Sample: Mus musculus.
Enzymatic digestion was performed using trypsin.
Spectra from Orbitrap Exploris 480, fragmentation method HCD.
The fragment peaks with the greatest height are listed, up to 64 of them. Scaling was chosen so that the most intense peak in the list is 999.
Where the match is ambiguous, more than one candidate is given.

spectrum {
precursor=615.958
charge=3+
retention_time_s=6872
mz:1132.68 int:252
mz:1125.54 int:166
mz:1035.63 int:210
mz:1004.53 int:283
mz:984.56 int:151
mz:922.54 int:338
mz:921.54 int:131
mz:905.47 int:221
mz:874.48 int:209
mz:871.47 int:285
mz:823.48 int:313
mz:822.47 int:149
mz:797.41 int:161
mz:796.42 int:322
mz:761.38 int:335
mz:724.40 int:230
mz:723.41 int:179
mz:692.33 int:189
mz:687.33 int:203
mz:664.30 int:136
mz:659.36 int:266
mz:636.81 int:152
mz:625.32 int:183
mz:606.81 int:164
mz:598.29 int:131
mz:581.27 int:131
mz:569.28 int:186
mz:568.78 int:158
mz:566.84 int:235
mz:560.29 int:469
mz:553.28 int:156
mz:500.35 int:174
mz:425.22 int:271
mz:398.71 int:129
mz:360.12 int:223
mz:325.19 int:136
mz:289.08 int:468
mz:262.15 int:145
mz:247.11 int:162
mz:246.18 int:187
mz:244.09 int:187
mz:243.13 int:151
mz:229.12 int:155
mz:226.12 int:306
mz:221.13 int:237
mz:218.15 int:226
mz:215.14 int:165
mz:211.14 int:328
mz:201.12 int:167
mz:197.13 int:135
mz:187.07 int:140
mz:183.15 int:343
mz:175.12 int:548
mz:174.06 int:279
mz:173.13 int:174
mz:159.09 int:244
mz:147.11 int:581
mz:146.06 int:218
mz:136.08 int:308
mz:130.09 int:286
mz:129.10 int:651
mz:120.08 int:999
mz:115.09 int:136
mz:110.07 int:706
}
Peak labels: 175.12 = y1 +R; 560.29 = y4 +HFT; 659.36 = y5 +V; 796.42 = y6 +H; 398.71 = y6(2+); 1125.54 = y9 +DDV; 636.81 = y10(2+) +F; 687.33 = y11(2+) +T; 174.06 = b1 +(+42.01)-M; 289.08 = b2 +D; 360.12 = b3 +A; 146.06 = a1; 110.07 = immonium H; 120.08 = immonium F
Possible peptides:
* (+42.01)-MDALTFDDVHVHFTR, 0.99
Mods: acetylation on the N-terminus
Molecular formula: C82H120N22O25S
Calculated monoisotopic mass: 1844.8516 Da
Intensity explained: 32%
Backbone bonds with an ion: 10 of 14
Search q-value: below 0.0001
Measured neutral mass: 1844.852 Da
Residues the ladder does not order: D7-V9, H12-T14